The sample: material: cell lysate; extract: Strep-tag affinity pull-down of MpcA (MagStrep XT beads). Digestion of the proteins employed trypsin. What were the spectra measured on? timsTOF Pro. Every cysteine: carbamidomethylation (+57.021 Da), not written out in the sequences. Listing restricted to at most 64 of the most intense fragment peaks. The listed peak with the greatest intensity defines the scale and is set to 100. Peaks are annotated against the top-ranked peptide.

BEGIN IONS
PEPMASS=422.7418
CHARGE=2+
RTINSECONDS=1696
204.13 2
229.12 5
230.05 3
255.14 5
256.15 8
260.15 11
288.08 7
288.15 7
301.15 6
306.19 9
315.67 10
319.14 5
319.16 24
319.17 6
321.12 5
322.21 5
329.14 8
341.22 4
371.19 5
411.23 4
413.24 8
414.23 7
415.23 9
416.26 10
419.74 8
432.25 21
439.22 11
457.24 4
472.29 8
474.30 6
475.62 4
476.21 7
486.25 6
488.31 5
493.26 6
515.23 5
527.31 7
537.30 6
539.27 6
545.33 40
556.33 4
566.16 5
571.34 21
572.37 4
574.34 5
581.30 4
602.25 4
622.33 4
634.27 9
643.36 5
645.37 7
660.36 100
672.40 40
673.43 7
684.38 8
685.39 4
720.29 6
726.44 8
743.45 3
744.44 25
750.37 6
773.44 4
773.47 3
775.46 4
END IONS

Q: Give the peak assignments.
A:
| m/z | ion |
|---|---|
| 204.13 | y2 |
| 319.16 | y3 |
| 432.25 | y4 |
| 545.33 | y5 |
| 660.36 | y6 |
| 773.44 | y7 |
| 413.24 | b4 |
| 301.15 | y3-H2O |
| 527.31 | y5-H2O |
| 414.23 | prec-NH3++ |

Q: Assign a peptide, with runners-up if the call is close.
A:
#1 ALDLIDGK 99%

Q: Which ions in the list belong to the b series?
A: b4.

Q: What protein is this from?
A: Ribonuclease D (rnd, Q57DZ9), residues 361 to 368.